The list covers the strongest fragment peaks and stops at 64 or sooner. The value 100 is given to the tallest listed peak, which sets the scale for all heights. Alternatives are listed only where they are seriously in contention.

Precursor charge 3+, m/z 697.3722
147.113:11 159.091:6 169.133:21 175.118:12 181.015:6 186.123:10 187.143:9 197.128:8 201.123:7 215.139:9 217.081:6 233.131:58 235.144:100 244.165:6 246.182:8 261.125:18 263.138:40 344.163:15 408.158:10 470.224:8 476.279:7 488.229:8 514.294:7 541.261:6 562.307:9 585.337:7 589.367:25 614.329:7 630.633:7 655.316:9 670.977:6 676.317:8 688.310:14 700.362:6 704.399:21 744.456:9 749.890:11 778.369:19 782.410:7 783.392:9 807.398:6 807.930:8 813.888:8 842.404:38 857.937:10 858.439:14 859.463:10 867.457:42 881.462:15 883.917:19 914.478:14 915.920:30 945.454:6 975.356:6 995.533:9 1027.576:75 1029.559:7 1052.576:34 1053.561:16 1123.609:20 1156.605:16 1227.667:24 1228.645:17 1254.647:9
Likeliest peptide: YVLTDTGLAEPADQKELVK
Conf.: high, 90%
Chemical formula: C93H152N22O32
Precursor error: +0.2 ppm
Matched intensity: 33%
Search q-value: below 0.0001
Source protein: Factor required for cytochrome c synthesis (BATR1942_09450, A0ABM5LYL7)
Taxon: Bacillus atrophaeus
Neutral mass: 2089.095 Da
Identified fragments: a(2) = 235.144, y(9) = 1027.576, b(2) = 263.138, y(11) = 1227.667, y(10) = 1156.605, y(16)++ isotope = 858.439, y(17)++ = 914.478, y(1) = 147.113, y(16)++ = 857.937, y(6) = 744.456, y(2) = 246.182, y(9)++ = 514.294, y(11)++ = 614.329
Further peaks fit a co-eluting peptide: M[Oxidation]LM[Oxidation]GAGDEMAGKYDLTSLR, charge 3, m/z 697.66; its peaks: y(1) = 175.118, b(2) = 261.125, b(3) = 408.158, y(4) = 476.279, y(5) = 589.367, y(7) = 867.457, y(9) = 1052.576, y(10) = 1123.609, y(11) = 1254.647

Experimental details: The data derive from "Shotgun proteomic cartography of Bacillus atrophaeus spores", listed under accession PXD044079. Source organism: Bacillus atrophaeus ATCC 9372. Sample conditions: strain: ATCC 9372; material: spores; extract: SDS-PAGE single band, trypsin digest. The peptides come from proteins digested with trypsin. The instrument used was Q Exactive HF.